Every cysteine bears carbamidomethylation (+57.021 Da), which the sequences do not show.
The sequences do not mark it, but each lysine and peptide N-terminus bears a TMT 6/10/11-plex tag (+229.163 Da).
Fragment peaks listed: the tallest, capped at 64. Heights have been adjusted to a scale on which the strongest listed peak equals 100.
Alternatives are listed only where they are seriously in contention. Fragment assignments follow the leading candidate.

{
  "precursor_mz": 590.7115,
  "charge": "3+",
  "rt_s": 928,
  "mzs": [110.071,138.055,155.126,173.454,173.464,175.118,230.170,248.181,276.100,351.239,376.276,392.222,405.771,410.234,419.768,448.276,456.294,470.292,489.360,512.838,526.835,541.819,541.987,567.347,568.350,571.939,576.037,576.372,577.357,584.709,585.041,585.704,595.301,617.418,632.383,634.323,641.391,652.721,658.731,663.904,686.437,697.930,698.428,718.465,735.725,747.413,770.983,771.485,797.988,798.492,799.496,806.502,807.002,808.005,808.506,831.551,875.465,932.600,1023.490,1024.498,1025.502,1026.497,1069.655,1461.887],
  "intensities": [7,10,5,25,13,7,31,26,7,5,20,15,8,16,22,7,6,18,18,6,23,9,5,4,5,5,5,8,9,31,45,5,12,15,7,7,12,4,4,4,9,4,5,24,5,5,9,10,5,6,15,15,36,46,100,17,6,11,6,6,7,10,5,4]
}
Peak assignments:
* 376.28 = y1
* 489.36 = y2
* 617.42 = y3
* 718.47 = y4
* 831.55 = y5
* 932.60 = y6
* 1069.66 = y7
* 351.24 = b2 2+
* 419.77 = b3 2+
* 470.29 = b4 2+
* 526.84 = b5 2+
* 577.36 = b6 2+
* 641.39 = b7 2+
* 697.93 = b8 2+
* 568.35 = b6-H2O 2+
* 632.38 = b7-H2O 2+
* 584.71 = p-H2O 3+
* 585.04 = p-NH3 3+
* 110.07 = imm. H
* 230.17 = tag ion
* 698.43 = b8 2+ isotope
Putative peptide: NKHTLTQIK
ID confidence: very high
Mods: only the fixed ones
Elemental formula: C71[13C]12H143N18[15N]3O20
Theoretical neutral mass: 1769.1132 Da
Error: -0.3 ppm
Intensity explained: 39%
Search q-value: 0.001
From protein: T-complex protein 1 subunit zeta (CCT6A, P40227)
Position in protein: 380-388
Observed mass: 1769.113 Da
Specificity: one end was not made by the enzyme

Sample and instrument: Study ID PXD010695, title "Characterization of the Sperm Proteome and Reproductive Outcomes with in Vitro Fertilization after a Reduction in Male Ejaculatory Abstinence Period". The sample under study is from Homo sapiens. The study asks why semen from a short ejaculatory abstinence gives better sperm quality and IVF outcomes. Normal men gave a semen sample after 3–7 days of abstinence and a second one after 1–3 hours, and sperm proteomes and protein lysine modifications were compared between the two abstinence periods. Experimental condition: material: sperm from semen; clinical group: normal. Enzyme: trypsin. Data were collected with HCD fragmentation on Orbitrap Fusion.